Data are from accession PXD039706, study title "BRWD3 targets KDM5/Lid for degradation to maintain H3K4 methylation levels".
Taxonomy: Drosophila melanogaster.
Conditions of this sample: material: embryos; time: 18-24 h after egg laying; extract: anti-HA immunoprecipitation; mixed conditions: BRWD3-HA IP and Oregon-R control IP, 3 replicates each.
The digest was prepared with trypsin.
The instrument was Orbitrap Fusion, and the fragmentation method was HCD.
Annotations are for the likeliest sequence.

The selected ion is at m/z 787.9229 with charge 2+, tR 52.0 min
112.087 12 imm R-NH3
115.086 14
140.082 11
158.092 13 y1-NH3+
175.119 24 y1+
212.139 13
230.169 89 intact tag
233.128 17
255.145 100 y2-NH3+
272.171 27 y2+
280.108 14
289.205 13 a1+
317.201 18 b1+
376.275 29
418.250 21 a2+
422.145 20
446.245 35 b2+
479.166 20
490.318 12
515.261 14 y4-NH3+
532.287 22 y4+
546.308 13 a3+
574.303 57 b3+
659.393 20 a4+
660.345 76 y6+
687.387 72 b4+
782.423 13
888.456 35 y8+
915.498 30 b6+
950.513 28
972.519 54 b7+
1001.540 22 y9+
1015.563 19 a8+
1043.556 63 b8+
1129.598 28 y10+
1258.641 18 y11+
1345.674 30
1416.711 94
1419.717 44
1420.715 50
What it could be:
1. (+229.16)-SEQLVEGAPYPR - 0.99
Formula: C67[13C]4H112N17[15N]O22
Organism: Drosophila melanogaster
Precursor neutral mass: 1573.831 Da
Order not fixed by the main ion series: V5-E6, P9-Y10